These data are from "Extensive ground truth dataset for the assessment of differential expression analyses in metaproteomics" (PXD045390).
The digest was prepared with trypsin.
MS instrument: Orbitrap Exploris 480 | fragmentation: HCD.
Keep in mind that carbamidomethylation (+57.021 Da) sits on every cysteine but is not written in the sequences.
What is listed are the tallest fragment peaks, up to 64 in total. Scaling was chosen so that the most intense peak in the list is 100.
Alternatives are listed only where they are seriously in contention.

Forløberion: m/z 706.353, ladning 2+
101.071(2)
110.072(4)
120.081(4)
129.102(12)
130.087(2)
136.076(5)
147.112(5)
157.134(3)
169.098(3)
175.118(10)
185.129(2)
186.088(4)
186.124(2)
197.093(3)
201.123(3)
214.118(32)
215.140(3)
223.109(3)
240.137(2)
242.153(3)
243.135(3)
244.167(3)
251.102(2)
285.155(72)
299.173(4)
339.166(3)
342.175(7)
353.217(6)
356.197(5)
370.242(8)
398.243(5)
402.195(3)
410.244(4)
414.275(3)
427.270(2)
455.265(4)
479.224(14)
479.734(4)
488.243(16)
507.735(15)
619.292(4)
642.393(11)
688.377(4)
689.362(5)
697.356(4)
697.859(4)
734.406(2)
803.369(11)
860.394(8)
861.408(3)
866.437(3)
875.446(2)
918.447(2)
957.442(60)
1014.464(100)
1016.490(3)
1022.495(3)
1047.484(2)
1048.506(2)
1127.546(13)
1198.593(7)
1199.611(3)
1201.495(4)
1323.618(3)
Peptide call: VNAIGPGPAM[Oxidation]PSER
Est. probability: 65%
Other contenders: VNAIGPGPSMPSER [25%]
The evidence is split between these peptides.
Fragment annotation (top candidate):
mz,ion
175.118,y1
488.243,y4
803.369,y7
860.394,y8
957.442,y9
479.224,y9²⁺
1014.464,y10
507.735,y10²⁺
1127.546,y11
1198.593,y12
214.118,b2
285.155,b3
398.243,b4
455.265,b5
197.093,b2-NH3
688.377,b8-H2O
689.362,b8-NH3
186.124,a2
370.242,a4
157.134,int(AI-CO)
169.098,int(PA)
185.129,int(AI)
186.088,int(NA)
299.173,int(NAI)